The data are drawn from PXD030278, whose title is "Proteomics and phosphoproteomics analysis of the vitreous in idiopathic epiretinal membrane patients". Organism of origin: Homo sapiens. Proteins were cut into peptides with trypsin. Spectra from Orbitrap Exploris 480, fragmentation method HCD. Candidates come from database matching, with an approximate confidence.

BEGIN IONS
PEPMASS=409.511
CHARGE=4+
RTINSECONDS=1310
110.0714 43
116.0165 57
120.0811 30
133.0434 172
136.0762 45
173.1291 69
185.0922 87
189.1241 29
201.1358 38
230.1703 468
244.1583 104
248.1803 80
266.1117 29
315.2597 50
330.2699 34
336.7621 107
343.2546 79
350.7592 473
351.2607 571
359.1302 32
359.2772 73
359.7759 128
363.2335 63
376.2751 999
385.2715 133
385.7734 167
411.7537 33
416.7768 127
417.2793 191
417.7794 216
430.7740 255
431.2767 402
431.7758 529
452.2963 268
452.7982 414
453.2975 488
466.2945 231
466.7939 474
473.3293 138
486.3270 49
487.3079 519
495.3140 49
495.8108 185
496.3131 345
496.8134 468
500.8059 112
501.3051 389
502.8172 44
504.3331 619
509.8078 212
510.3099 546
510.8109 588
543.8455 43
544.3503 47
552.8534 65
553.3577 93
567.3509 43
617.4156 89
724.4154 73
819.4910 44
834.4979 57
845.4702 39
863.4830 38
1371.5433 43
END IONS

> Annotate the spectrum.
376.2751 = y1 +K[TMT6plex], 504.3331 = y2 +Q, 617.4156 = y3 +L, 343.2546 = b1 +[TMT6plex]-L, 350.7592 = b2^2 +K[TMT6plex], 430.7740 = b3^2 +C[Carbamidomethyl], 466.2945 = b4^2 +A, 509.8078 = b5^2 +S, 487.3079 = y2-17, 244.1583 = y2-17^2, 500.8059 = b5-18^2, 315.2597 = a1, 133.0434 = imm C(cam), 230.1703 = whole tag

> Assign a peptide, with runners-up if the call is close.
[TMT6plex]-LK[TMT6plex]C[Carbamidomethyl]ASLQK[TMT6plex] - 99%

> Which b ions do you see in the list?
b1, b2, b3, b4 and b5.

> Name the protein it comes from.
Albumin (ALB, P02768), residues 222 to 229.

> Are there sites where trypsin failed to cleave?
The missed-cleavage count is 1, with no cut after K2.